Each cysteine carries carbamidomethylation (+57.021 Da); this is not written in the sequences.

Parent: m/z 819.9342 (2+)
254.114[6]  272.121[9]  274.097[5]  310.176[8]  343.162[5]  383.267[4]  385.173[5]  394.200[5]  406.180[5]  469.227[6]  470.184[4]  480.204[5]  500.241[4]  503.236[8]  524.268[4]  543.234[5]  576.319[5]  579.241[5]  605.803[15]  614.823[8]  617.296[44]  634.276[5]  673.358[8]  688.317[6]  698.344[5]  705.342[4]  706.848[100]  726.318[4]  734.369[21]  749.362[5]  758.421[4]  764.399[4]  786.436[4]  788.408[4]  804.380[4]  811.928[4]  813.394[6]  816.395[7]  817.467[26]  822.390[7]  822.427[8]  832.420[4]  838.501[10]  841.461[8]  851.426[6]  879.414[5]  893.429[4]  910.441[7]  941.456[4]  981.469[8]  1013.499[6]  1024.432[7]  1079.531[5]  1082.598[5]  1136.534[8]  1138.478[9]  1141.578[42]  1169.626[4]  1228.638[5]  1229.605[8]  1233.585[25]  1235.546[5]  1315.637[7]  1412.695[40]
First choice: LLPSSPEELSLYYK
Reliability: 90%
Competing matches: n/a
Mods: none
Molecular formula: C77H119N15O24
Calculated monoisotopic mass: 1637.8552 Da
Precursor error: -0.8 ppm
Matched intensity: 37%
Bond coverage: 6 of 13
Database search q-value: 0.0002
Residues whose order the peaks leave open: P6-E8, S10-Y12, Y13-K14
Marked peaks:
254.114[6][?]  272.121[9][?]  274.097[5][?]  310.176[8][y2+]  343.162[5][?]  383.267[4][?]  385.173[5][?]  394.200[5][?]  406.180[5][?]  469.227[6][internal-PEEL]  470.184[4][?]  480.204[5][?]  500.241[4][?]  503.236[8][?]  524.268[4][?]  543.234[5][?]  576.319[5][?]  579.241[5][?]  605.803[15][y10-H2O++]  614.823[8][?]  617.296[44][?]  634.276[5][?]  673.358[8][y5+]  688.317[6][?]  698.344[5][y12-NH3++]  705.342[4][?]  706.848[100][y12++]  726.318[4][?]  734.369[21][?]  749.362[5][?]  758.421[4][?]  764.399[4][?]  786.436[4][y6+]  788.408[4][?]  804.380[4][?]  811.928[4][?]  813.394[6][?]  816.395[7][?]  817.467[26][?]  822.390[7][?]  822.427[8][?]  832.420[4][?]  838.501[10][?]  841.461[8][?]  851.426[6][?]  879.414[5][?]  893.429[4][?]  910.441[7][?]  941.456[4][?]  981.469[8][?]  1013.499[6][?]  1024.432[7][?]  1079.531[5][?]  1082.598[5][?]  1136.534[8][?]  1138.478[9][?]  1141.578[42][y9+]  1169.626[4][?]  1228.638[5][?]  1229.605[8][?]  1233.585[25][?]  1235.546[5][?]  1315.637[7][y11+]  1412.695[40][y12+]

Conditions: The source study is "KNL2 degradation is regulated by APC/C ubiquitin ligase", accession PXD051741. Material from Arabidopsis thaliana was analysed. The sample: extract: IgG bead affinity purification, in-gel tryptic digest. The enzyme used for digestion was trypsin. Instrument for these spectra: maXis.